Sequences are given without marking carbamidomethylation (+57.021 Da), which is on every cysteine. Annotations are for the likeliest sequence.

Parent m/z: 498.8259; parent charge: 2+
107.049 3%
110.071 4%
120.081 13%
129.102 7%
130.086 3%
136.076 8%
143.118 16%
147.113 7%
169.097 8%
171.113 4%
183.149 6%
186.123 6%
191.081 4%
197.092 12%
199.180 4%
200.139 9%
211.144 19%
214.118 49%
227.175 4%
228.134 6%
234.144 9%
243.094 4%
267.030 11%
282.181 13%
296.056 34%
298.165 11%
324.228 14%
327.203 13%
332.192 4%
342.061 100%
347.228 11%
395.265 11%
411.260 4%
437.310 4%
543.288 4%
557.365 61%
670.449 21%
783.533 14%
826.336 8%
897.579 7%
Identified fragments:
- y1, 147.113
- y2, 234.144
- y3, 347.228
- y5, 557.365
- y6, 670.449
- y7, 783.533
- y8, 897.579
- b2, 214.118
- b3, 327.203
- y1-H2O, 129.102
- y1-NH3, 130.086
- b2-NH3, 197.092
- a2, 186.123
- int(IIP), 324.228
- int(PLIS), 411.260
- int(IIPL), 437.310
Peptide: VNIIPLISK
ID confidence: almost certain
PTMs: none
Formula: C47H85N11O12
Mass error: -0.7 ppm
Matched intensity: 44%
Source protein: Septin 5a isoform X1 (septin5a, A0AC58G6A5)
Position in protein: 187-195
Species: Danio rerio
Order not fixed by the main ion series: P5-L6

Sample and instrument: The biological source of the sample is Danio rerio. Cleavage enzyme: trypsin. Analysis was carried out on Q Exactive. These are deconvoluted peaks, so an ion of higher charge, the precursor included, can appear at its 1+ m/z.